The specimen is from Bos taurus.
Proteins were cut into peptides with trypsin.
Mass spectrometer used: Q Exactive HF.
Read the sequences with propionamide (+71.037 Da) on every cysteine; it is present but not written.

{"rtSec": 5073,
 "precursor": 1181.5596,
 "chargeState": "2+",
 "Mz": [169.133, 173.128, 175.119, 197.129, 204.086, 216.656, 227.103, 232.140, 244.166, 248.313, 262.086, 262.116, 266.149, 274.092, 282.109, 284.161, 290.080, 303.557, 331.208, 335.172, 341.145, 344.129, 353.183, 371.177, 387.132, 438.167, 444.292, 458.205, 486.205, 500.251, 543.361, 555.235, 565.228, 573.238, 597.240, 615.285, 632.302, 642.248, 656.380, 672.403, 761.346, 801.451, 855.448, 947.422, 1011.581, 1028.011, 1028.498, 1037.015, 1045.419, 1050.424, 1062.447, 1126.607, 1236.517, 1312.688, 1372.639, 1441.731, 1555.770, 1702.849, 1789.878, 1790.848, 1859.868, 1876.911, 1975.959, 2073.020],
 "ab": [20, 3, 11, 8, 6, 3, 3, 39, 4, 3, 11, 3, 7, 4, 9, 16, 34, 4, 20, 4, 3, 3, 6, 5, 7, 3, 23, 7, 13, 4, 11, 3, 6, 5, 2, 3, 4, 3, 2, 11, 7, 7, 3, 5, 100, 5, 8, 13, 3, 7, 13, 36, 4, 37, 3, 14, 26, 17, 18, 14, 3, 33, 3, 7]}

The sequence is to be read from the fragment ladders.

Precursor (2+) at m/z 1181.5596: neutral mass 2361.105 Da.

y series read C-terminus first; origin at water plus a proton (19.018):
y1 175.119: +156.101 = R
y2 232.140: +57.021 = G
y3 331.208: +99.068 = V
y4 444.292: +113.084 = L/I
y5 543.361: +99.069 = V
y6 672.403: +129.042 = E
y7 801.451: +129.048 = E
y9 1011.581: +210.130 = a gap that could be L/I + P
y10 1126.607: +115.026 = D
y11 1312.688: +186.081 = W
y12 1441.731: +129.043 = E
y13 1555.770: +114.039 = N
y14 1702.849: +147.079 = F
y15 1789.878: +87.029 = S
y16 1876.911: +87.033 = S
y18 2073.020: +196.109 = a gap that could be P + V
Remaining mass between the last y ion and MH+: 289.09 = a gap that could be C(+71.04) + D

b series from the N-terminal end, starting value H+ (1.007):
b2 290.080: +289.073 = a gap that could be C(+71.04) + D
b3 387.132: +97.052 = P
b4 486.205: +99.073 = V
b5 573.238: +87.033 = S
b 1050.424: +477.186 = an unassigned stretch
b 1236.517: +186.093 = W

What the steps support is <289.073>PVSSFNEWD<210.130>EEVLVGR; they leave the rest open. I and L are not distinguished.

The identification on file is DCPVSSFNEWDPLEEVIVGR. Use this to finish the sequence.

289.073 = DC[+71.0371] (calculated 289.073)
210.130 = PL (calculated 210.137)
The whole peptide comes to 2361.095 Da, against 2361.105 measured.

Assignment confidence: very strong
Explained peaks: 175.119 y1, 232.140 y2, 331.208 y3, 444.292 y4, 543.361 y5, 672.403 y6, 801.451 y7, 1011.581 y9, 1126.607 y10, 1312.688 y11, 1441.731 y12, 1555.770 y13, 1702.849 y14, 1789.878 y15, 1876.911 y16, 1975.959 y17, 2073.020 y18, 1037.015 y18++, 290.080 b2, 387.132 b3, 486.205 b4, 573.238 b5, 1050.424 b9, 1236.517 b10, 1859.868 y16-NH3, 1028.011 y18-H2O++, 1028.498 y18-NH3++, 642.248 b6-H2O, 262.086 a2, 458.205 a4, 169.133 PV-CO internal, 197.129 PV internal, 266.149 PVS-H2O internal, 284.161 PVS internal, 371.177 CPV internal, 632.302 PVSSFN internal